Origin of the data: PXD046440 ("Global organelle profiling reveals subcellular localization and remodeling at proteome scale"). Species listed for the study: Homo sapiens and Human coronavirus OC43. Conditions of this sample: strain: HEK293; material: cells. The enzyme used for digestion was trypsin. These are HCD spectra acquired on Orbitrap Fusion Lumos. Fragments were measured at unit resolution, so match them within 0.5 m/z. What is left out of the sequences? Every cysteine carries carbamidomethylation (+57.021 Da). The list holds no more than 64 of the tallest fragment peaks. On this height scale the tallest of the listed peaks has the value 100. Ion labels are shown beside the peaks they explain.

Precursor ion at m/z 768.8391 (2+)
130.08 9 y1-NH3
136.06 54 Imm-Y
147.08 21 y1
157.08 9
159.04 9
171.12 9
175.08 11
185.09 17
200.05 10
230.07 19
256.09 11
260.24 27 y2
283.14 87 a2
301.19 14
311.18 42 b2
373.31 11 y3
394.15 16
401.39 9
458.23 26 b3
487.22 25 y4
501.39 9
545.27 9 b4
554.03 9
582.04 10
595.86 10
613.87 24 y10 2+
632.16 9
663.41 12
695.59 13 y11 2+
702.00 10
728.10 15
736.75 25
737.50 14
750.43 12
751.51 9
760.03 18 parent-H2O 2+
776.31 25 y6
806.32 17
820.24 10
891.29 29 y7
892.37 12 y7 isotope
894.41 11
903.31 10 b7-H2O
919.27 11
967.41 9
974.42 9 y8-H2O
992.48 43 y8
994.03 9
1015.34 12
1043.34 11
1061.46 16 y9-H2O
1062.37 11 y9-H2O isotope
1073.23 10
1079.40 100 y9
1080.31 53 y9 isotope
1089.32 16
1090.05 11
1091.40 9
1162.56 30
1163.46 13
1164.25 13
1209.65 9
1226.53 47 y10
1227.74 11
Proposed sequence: FYM(+15.99)STDCENLLK
Certainty: very high
Molecular formula: C66H101N15O23S2; Calculated mass: 1535.6636 Da; Mass error: +0.0 ppm; Termini: one end was not made by the enzyme; Order not shown by the fragments: C7-E8